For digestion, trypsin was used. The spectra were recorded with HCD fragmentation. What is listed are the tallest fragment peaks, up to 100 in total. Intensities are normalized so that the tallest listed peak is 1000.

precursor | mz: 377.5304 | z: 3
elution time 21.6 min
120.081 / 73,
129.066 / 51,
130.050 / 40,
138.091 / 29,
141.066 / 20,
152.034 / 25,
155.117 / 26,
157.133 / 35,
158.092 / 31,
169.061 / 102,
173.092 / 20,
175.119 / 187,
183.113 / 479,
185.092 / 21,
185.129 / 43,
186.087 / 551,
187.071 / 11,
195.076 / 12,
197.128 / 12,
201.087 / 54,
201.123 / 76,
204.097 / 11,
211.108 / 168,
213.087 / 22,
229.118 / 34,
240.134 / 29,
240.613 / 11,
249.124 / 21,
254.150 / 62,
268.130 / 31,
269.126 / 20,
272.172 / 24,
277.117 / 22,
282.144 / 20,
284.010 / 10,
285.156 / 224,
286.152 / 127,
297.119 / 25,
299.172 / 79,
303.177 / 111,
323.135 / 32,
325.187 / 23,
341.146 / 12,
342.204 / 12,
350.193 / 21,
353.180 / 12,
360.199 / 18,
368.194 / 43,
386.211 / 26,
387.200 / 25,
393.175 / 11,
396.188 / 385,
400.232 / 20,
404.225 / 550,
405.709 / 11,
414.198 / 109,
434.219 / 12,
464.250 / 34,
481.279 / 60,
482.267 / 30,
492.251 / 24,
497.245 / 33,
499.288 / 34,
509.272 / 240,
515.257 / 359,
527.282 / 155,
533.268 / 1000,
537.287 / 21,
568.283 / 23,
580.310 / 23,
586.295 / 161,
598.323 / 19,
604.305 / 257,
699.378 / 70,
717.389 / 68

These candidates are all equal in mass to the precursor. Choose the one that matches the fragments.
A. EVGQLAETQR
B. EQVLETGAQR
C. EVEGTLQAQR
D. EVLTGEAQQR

A fits best. The b and y ions that match come to 10 for A, 2 for B, 3 for C and 4 for D.

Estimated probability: 99%
Assigned peaks:
- y1, 175.119
- y2, 303.177
- y3, 404.225
- y4, 533.268
- y5, 604.305
- y6, 717.389
- b2, 229.118
- b4, 414.198
- b5, 527.282
- b6, 598.323
- y1-17, 158.092
- y2-17, 286.152
- y3-18, 386.211
- y3-17, 387.200
- y4-18, 515.257
- y5-18, 586.295
- y6-18, 699.378
- y6-18(2+), 350.193
- b2-18, 211.108
- b3-18, 268.130
- b4-18, 396.188
- b5-18, 509.272
- b6-18, 580.310
- a2, 201.123
- a5, 499.288
- LA-28 internal, 157.133
- AE-28 internal, 173.092
- LA internal, 185.129
- GQ internal, 186.087
- AE internal, 201.087
- VGQ internal, 285.156
- GQL internal, 299.172